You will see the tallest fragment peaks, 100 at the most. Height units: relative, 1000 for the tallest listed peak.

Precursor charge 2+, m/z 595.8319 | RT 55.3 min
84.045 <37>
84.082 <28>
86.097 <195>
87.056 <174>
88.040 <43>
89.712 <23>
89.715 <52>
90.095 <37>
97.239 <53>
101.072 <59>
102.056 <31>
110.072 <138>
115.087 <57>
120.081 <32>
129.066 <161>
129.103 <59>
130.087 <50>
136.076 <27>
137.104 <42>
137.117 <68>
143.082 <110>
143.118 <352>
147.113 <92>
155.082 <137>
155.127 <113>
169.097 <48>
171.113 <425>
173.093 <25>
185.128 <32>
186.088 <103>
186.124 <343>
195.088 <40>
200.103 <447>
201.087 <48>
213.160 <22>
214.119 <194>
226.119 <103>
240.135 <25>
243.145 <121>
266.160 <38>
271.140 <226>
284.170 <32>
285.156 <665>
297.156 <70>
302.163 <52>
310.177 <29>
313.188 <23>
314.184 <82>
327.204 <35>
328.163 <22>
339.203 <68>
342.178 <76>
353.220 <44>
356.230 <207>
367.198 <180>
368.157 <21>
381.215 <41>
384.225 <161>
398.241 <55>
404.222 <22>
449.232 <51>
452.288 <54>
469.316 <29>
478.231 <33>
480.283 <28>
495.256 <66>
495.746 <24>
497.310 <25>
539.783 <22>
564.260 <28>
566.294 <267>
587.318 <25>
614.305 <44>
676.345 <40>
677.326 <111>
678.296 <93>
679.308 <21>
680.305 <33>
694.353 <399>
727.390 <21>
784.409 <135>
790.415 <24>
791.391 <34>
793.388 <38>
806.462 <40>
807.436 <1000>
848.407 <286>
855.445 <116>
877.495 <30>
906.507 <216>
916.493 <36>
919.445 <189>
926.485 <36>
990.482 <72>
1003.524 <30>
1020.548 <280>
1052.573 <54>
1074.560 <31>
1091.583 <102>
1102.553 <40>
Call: VANVLQAQGYK
Confidence in the match: 0.99
Modifications: none | Formula: C53H87N15O16 | Calculated mass: 1189.6455 Da | Precursor error: +3.1 ppm | Intensity explained: 64% | Bond coverage: 10 of 10 | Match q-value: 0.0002 | Order taken from the database: none
Labelled peaks: imm(Q-NH3) = 84.045; imm(K-NH3) = 84.082; imm(L/I) = 86.097; imm(N) = 87.056; imm(Q) = 101.072; y1-H2O = 129.103; y1-NH3 = 130.087; imm(Y) = 136.076; a2 = 143.118; y1 = 147.113; b2 = 171.113; int(AN) = 186.088; int(NV-CO) = 186.124; int(QA) = 200.103; int(VL) = 213.160; int(NV) = 214.119; b3 = 285.156; y2 = 310.177; int(LQA) = 313.188; int(NVL) = 327.204; int(QAQ) = 328.163; a4 = 356.230; y3 = 367.198; b4 = 384.225; int(ANVL) = 398.241; y7²⁺ = 404.222; a5 = 469.316; y4-NH3 = 478.231; b5-NH3 = 480.283; y4 = 495.256; b5 = 497.310; y5 = 566.294; precursor-NH3²⁺ = 587.318; y6-NH3 = 677.326; y6 = 694.353; y7-NH3 = 790.415; y7 = 807.436; y8 = 906.507; y9-NH3 = 1003.524; y9 = 1020.548; y10-NH3 = 1074.560; y10 = 1091.583

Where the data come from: The specimen is from Drosophila melanogaster. Peptides were generated by digestion with trypsin. Acquired on Q Exactive Plus with HCD.